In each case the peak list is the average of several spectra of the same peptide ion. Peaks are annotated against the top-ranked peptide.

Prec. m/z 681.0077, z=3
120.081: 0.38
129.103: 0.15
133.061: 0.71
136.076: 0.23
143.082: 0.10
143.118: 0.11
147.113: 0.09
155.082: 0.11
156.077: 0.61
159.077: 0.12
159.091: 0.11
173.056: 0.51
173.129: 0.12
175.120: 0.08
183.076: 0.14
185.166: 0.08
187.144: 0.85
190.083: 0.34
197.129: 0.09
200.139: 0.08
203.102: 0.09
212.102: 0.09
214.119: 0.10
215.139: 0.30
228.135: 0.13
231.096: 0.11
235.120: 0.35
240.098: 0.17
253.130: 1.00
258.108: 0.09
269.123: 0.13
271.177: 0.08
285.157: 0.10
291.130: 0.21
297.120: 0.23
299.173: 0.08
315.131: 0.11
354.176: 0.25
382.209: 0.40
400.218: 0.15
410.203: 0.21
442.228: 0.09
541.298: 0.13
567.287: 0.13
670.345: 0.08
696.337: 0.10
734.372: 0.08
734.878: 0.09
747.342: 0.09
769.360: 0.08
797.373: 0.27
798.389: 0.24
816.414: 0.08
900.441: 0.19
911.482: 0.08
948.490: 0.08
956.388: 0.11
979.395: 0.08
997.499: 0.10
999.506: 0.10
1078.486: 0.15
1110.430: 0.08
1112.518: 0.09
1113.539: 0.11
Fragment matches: y1 = 156.08, y2 = 253.13, y3 = 354.18, y5 = 567.29, y6 = 696.34, y7 = 797.37, y9 = 997.50, y10 = 1112.52, b2 = 215.14, b8 = 816.41, y2-H2O = 235.12, b2-H2O = 197.13, b5-H2O = 442.23, b6-H2O = 541.30, b7-H2O = 670.35, b8-H2O = 798.39, b9-H2O = 911.48, b11-H2O = 1113.54, a2 = 187.14
Candidate: TLGTSVEQLDSITENVTPH
Certainty: firm, 99%
Other possibilities: none
Modifications: none
Molecular formula: C86H141N23O34
Cleavages seen: 10 of 18

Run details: The biological material was derived from Escherichia coli. The fragments were produced by HCD.